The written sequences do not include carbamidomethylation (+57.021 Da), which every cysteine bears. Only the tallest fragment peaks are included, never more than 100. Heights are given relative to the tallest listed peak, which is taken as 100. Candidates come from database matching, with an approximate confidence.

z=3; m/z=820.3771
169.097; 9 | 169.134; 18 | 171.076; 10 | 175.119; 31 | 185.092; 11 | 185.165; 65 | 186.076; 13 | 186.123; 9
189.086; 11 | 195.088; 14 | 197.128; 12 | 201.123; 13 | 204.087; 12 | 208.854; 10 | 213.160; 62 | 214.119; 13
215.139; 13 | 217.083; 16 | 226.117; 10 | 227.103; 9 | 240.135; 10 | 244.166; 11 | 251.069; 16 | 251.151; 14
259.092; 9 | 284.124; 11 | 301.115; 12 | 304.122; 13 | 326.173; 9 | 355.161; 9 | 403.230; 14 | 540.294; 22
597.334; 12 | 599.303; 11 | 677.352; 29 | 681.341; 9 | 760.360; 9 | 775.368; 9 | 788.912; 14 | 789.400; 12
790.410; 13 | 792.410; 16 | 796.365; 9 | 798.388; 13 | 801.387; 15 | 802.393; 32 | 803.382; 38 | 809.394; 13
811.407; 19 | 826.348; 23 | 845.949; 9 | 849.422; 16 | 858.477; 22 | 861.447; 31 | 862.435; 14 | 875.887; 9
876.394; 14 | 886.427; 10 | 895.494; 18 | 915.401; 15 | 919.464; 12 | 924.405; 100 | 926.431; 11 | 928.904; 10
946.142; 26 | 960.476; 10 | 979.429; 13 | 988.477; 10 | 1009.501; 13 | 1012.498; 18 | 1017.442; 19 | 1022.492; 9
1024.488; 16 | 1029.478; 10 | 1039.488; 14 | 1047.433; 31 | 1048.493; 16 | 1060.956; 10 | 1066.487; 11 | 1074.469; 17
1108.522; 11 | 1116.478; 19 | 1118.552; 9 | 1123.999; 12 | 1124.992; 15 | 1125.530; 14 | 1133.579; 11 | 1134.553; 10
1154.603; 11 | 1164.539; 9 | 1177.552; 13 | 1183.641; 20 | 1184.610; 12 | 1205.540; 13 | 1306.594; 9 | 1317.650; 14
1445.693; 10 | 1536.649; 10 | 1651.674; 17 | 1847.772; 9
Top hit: VLVNGEPVDDDEEEELHHLDR 90%
Elemental formula: C103H159N29O41
Calculated monoisotopic mass: 2458.1248 Da
Cleavages seen: 14 of 20
Order taken from the database: V1-L2, G5-E6, E15-L16, L19-D20
Marked peaks: 175.119 is y1; 185.165 is a2; 213.160 is b2; 284.124 is internal GEP; 301.115 is internal NGE; 326.173 is internal EPV; 403.230 is y3; 540.294 is y4; 677.352 is y5; 826.348 is y13(2+); 875.887 is y14(2+); 876.394 is y14(2+) iso1; 915.401 is y15-18(2+); 919.464 is y7; 924.405 is y15(2+); 1017.442 is y17(2+); 1074.469 is y18(2+); 1123.999 is y19(2+); 1177.552 is y9; 1306.594 is y10; 1536.649 is y12; 1651.674 is y13; 1847.772 is y15

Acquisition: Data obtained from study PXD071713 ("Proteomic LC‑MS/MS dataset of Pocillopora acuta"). The sample derives from Pocillopora acuta. Peptides were produced with trypsin as the protease. Recorded with HCD fragmentation (instrument: Q Exactive HF).